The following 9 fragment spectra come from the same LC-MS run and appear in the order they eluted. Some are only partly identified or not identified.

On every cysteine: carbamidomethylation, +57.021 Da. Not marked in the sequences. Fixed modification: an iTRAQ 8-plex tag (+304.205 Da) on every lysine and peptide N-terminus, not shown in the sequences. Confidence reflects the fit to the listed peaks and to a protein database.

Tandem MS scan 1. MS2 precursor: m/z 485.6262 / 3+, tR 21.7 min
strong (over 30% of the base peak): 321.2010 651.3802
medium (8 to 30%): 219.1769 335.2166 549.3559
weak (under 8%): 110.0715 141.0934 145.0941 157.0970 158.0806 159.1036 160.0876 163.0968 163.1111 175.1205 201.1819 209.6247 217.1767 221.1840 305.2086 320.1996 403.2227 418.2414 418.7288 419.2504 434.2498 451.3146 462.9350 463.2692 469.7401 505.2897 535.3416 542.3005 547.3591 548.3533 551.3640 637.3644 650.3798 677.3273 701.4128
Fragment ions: 505.29 = b_2 | 451.31 = y_1 | 434.25 = b_1 | 535.34 = y_2-NH3 | 701.41 = b_4
Candidate: EAPVTTTK (confidence 0.90)
Mods: only the fixed ones | Calculated mass: 1453.8602 Da | Error: -2.3 ppm | Protein: Smoothelin domain-containing protein (C7M84_000069, A0A3R7PSG3) | Species: Penaeus vannamei | Measured neutral mass: 1453.857 Da

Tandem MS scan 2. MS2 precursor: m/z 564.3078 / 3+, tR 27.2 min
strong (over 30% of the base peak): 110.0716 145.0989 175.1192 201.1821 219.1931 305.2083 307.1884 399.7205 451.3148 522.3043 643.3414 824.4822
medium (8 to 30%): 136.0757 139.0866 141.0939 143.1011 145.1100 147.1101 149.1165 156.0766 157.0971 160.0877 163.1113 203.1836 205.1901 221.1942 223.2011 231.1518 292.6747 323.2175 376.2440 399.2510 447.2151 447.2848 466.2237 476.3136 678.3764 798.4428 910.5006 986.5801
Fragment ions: 110.07 = Imm-H | 643.34 = y_5 | 175.12 = y_1 | 399.72 = b_5++ | 447.28 = b_2 | 798.44 = b_5 | 376.24 = b_1 | 292.67 = b_3++
Candidate: AAHVDLHPEIER (confidence 0.98)
Mods: only the fixed ones | Calculated mass: 1689.9105 Da | Error: -5.3 ppm | Protein: Golgi apparatus protein 1 (C7M84_014284, A0A423STU4) | Species: Penaeus vannamei | Measured neutral mass: 1689.902 Da

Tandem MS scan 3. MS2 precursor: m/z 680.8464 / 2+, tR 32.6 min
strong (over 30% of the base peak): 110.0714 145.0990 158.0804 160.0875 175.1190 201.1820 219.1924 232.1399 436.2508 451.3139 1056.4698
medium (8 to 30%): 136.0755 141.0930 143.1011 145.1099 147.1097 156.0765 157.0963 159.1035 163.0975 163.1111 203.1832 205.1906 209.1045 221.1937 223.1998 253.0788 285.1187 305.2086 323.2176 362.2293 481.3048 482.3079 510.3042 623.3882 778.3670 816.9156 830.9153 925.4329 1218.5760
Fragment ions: 232.14 = y_2 | 175.12 = y_1 | 436.25 = b_1 | 925.43 = y_9 | 778.37 = y_8
Candidate: MFTGSVSDGR (confidence 0.90)
Mods: only the fixed ones | Calculated mass: 1359.6760 Da | Error: +1.7 ppm | Protein: 10-formyltetrahydrofolate dehydrogenase (C7M84_014802, A0A3R7PD39) | Species: Penaeus vannamei | Measured neutral mass: 1359.678 Da

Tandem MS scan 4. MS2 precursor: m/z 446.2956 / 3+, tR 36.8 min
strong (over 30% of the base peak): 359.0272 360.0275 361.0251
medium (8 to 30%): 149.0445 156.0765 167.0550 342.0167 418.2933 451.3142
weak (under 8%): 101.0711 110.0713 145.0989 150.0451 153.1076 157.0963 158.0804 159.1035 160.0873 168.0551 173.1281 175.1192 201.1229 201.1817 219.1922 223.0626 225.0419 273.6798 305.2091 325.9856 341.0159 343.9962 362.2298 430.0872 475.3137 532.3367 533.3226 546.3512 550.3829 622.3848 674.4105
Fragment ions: 451.31 = y_1 | 418.29 = b_1 | 550.38 = y_2 | 674.41 = b_4 | 546.35 = b_3 | 305.21 = whole tag | 101.07 = Imm-Q | 475.31 = b_2
Candidate: LGAQLVK (confidence 0.80); IGAQLVK (confidence 0.05)
Measured neutral mass: 1335.865 Da

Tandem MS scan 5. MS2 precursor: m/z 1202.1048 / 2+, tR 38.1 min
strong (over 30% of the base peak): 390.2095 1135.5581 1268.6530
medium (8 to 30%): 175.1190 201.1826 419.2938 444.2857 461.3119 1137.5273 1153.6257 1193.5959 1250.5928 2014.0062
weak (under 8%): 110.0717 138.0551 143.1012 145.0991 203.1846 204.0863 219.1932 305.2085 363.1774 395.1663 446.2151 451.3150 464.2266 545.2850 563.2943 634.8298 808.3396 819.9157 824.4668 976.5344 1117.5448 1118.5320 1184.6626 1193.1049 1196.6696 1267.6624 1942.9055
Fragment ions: 1135.56 = y_10 | 390.21 = y_4 | 1268.65 = b_8 | 1153.63 = b_7 | 461.31 = b_1 | 1193.60 = parent-NH3++ | 1250.59 = y_11 | 175.12 = y_1 | 2014.01 = b_14 | 1193.10 = parent-H2O++ | 110.07 = Imm-H | 824.47 = b_4 | 1942.91 = y_17 | 1118.53 = y_10-NH3 | 1117.54 = y_10-H2O | 819.92 = b_11++
Candidate: RPHEITDDPCLFIDGASR (confidence 0.90)
Mods: only the fixed ones | Calculated mass: 2402.1955 Da | Error: -0.2 ppm | Protein: Calpain B (C7M84_022082, A0A3R7NE38) | Species: Penaeus vannamei | Measured neutral mass: 2402.195 Da

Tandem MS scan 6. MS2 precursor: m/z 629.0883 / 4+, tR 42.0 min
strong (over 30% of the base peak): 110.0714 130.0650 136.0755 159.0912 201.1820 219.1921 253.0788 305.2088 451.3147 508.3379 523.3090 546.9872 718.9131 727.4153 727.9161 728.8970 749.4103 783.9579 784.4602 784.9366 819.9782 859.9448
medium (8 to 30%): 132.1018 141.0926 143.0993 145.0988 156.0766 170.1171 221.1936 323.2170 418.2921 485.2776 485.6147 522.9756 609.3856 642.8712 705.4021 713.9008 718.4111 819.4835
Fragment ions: 159.09 = Imm-W | 451.31 = y_1 | 508.34 = y_2 | 728.90 = b_8++ | 859.94 = b_10++ | 642.87 = b_6++ | 609.39 = y_3
Candidate: KGFVEDGDFDWTGK (confidence 0.90)
Mods: only the fixed ones | Calculated mass: 2512.3366 Da | Error: -5.0 ppm | Protein: non-specific serine/threonine protein kinase (C7M84_021776, A0A3R7MFN8) | Species: Penaeus vannamei | Measured neutral mass: 2512.324 Da

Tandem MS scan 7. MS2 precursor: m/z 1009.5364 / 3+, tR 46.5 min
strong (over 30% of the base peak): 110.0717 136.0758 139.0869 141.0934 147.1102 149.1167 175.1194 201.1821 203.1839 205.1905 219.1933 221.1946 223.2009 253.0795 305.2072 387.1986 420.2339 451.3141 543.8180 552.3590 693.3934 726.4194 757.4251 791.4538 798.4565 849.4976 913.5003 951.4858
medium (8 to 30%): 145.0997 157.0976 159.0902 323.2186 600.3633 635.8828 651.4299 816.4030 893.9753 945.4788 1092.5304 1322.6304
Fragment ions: 543.82 = b_4++ | 951.49 = b_12++ | 451.31 = y_1 | 693.39 = b_7++ | 552.36 = y_2 | 136.08 = Imm-Y | 798.46 = y_4 | 849.50 = y_5-CH4SO | 757.43 = b_8++ | 913.50 = y_5 | 600.36 = b_5++ | 893.98 = b_11++ | 635.88 = b_6++ | 651.43 = y_3
Candidate: KYADIADQSADDLVDM(ox)VTK (confidence 0.99)
Mods: oxidation on M16 | Calculated mass: 3025.6046 Da | Error: -5.7 ppm | Protein: Spz1 (G5CJW3) | Species: Penaeus vannamei | Measured neutral mass: 3025.587 Da

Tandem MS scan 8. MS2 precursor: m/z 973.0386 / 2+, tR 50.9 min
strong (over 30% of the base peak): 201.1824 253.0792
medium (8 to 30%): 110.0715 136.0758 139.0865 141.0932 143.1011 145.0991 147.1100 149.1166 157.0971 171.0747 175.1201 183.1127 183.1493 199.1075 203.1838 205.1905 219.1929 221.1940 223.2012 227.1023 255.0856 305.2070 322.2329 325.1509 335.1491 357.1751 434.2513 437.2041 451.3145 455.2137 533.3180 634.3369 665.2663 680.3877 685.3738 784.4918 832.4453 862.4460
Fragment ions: 451.31 = y_1 | 136.08 = Imm-Y | 862.45 = b_5 | 434.25 = b_1 | 634.34 = b_3 | 533.32 = y_7-H2O++ | 784.49 = y_4
Candidate: EEALDALDGLYK (confidence 0.90)
Mods: only the fixed ones | Calculated mass: 1944.0665 Da | Error: -2.0 ppm | Protein: Uncharacterized protein (C7M84_001777, A0A3R7PQK0) | Species: Penaeus vannamei | Measured neutral mass: 1944.063 Da

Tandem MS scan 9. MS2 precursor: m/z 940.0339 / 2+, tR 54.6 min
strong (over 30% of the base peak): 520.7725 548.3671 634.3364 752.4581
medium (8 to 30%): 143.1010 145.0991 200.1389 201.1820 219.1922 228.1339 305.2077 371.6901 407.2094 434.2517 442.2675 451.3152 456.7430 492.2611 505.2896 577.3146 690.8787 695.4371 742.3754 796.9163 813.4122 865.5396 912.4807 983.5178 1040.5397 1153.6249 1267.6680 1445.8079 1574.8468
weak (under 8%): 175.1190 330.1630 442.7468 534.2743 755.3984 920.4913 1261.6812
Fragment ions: 434.25 = b_1 | 442.27 = y_4-H2O | 505.29 = b_2 | 1445.81 = y_13 | 1261.68 = y_11 | 175.12 = y_1
Candidate: EAINVELAFQTIAR (confidence 0.90)
Mods: only the fixed ones | Calculated mass: 1878.0518 Da | Error: +0.8 ppm | Measured neutral mass: 1878.053 Da
Looks chimeric with: HGQDAVAGINLETIDILGFPK, 3+, precursor 939.53. Ions: 451.32 = y_1 | 548.37 = y_2 | 695.44 = y_3 | 742.38 = b_4 | 752.46 = y_4 | 813.41 = b_5 | 865.54 = y_5 | 912.48 = b_6 | 983.52 = b_7 | 1040.54 = b_8 | 1153.62 = b_9 | 1267.67 = b_10

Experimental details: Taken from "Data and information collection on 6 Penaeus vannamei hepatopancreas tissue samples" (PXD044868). Sample organism: Penaeus vannamei. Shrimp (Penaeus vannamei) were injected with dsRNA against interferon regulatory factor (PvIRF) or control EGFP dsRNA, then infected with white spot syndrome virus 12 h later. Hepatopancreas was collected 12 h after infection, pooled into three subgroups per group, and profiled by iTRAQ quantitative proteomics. Proteins were proteolysed with trypsin. For these measurements the instrument was Q Exactive HF.